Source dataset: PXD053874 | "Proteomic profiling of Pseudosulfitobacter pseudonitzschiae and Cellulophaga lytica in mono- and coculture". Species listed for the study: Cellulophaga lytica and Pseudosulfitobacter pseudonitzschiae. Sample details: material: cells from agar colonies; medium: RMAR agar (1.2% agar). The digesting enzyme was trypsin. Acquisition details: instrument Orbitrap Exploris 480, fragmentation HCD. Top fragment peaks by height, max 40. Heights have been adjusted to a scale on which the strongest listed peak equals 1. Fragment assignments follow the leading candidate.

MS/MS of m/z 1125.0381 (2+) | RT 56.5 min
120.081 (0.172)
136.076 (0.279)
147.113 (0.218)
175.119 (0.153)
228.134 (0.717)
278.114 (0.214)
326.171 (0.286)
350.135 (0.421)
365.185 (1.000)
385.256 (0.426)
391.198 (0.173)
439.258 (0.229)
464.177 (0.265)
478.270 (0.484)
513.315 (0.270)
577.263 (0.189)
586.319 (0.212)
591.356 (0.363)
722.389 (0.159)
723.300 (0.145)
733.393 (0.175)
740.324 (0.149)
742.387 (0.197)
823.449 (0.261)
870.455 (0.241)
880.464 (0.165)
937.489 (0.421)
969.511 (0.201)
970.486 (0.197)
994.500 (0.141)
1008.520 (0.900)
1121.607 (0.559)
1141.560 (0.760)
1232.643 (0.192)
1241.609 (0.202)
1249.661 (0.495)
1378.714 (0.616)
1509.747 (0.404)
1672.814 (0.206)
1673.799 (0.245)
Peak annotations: 136.076 [immonium Y]; 147.113 [y1+]; 228.134 [b2+]; 278.114 [internal-NY]; 350.135 [internal-YGE]; 365.185 [y3+]; 391.198 [b3+]; 464.177 [internal-NYGE]; 478.270 [y4+]; 577.263 [b5+]; 591.356 [y5+]; 722.389 [y6+]; 723.300 [b6-NH3+]; 740.324 [b6+]; 823.449 [y7+]; 937.489 [y8+]; 1008.520 [y9+]; 1121.607 [y10+]; 1232.643 [y11-NH3+]; 1249.661 [y11+]; 1378.714 [y12+]; 1509.747 [y13+]; 1672.814 [y14+]
Candidate peptides:
* INYGEYMEQLANTMLISMK - very strong, 99%
Formula: C98H157N23O31S3 | Monoisotopic mass: 2248.0578 Da | Precursor mass error: +1.7 ppm | Bonds covered: 15 of 18 | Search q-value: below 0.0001 | Protein's organism: Cellulophaga lytica | Observed mass: 2248.062 Da
Probably co-isolated: DPLIFFFNPDALDYDSDFVGDVQNDGAPIR, 3+, precursor 1124.86. Ions: 175.119 [y1+]; 326.171 [b3+]; 385.256 [y3+]; 439.258 [b4+]; 513.315 [y5+]; 586.319 [b5+]; 733.393 [b6+]; 742.387 [y7+]; 880.464 [b7+]; 969.511 [y9+]; 994.500 [b8+]; 1141.560 [y11+]